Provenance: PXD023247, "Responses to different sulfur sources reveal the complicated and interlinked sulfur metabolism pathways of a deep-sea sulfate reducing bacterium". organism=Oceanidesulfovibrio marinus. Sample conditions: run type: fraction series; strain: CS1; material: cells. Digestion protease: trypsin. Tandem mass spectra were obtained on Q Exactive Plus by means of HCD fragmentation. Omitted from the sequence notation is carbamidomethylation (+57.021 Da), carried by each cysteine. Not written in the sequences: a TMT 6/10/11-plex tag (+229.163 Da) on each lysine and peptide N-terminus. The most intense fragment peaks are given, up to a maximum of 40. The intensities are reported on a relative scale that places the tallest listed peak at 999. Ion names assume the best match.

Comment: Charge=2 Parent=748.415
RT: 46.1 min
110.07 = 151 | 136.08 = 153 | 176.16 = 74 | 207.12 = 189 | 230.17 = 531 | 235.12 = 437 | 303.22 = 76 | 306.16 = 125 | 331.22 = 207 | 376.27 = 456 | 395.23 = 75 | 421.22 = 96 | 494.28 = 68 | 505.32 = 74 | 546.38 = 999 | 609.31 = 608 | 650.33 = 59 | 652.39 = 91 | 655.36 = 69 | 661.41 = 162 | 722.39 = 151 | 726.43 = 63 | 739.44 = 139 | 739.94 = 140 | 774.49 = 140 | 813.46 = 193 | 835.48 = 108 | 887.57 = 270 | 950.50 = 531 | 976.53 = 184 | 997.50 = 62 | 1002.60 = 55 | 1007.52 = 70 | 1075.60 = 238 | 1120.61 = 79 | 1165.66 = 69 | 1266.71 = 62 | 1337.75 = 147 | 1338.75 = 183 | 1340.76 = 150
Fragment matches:
421.22	y4
813.46	b5
976.53	b6
1075.60	b7
655.36	b9++
306.16	y3-H2O
110.07	H immonium
136.08	Y immonium
230.17	cleaved tag
Leading candidate: LNLQDYVPHAP [fairly high]
Monoisotopic mass: 1494.8034 Da
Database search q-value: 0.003
Precursor neutral mass: 1494.815 Da